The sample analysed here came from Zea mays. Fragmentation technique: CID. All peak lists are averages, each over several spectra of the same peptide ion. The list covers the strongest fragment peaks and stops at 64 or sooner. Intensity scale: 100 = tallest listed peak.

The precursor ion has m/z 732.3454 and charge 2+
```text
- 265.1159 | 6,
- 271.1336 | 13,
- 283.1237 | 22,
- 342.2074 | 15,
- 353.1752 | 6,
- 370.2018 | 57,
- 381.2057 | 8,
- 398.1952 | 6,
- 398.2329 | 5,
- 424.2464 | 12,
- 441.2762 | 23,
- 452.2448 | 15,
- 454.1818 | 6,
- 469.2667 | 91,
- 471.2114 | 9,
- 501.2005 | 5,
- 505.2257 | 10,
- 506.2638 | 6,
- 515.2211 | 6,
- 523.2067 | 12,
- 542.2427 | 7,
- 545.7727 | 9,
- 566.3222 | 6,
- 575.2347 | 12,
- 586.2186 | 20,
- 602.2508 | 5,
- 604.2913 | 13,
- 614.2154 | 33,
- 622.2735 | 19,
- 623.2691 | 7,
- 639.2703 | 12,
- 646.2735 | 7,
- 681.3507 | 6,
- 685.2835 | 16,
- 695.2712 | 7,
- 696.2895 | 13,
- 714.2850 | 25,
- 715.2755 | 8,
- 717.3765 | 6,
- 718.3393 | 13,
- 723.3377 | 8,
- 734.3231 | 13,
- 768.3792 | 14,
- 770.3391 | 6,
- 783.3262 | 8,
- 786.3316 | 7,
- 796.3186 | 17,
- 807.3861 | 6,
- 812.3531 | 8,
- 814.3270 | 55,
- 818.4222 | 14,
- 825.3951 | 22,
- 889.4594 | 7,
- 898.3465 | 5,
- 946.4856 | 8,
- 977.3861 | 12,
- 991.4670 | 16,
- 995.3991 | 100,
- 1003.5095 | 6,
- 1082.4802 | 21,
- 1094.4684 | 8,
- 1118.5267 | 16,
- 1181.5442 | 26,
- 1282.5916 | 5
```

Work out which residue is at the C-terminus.
Y (tyrosine).

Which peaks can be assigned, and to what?
265.12 [y2-H2O]; 271.13 [int(AAQ)]; 283.12 [y2]; 342.21 [a4]; 353.18 [b4-NH3]; 370.20 [b4]; 441.28 [a5]; 452.24 [b5-NH3]; 454.18 [int(PDSGP)]; 469.27 [b5]; 566.32 [b6]; 614.22 [int(PDSGPC[Carbamidomethyl])]; 639.27 [y5]; 681.35 [b7]; 696.29 [y6]; 723.34 [prec-H2O++]; 768.38 [b8]; 783.33 [y7]; 807.39 [b9-H2O]; 825.40 [b9]; 898.35 [y8]; 977.39 [y9-H2O]; 995.40 [y9]; 1082.48 [b11]; 1094.47 [y10]; 1181.54 [b12]; 1282.59 [b13]

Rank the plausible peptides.
VAAQVPDSGPC[Carbamidomethyl]VTY, 0.99

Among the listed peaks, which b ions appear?
b4, b5, b6, b7, b8, b9, b11, b12 and b13.

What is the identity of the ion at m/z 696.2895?
m/z 696.2895 is y6: the last 6 residues (GPCVTY), charge 1+.

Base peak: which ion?
What appears at m/z 995.3991 is y9, namely the last 9 residues (PDSGPCVTY), charge 1+.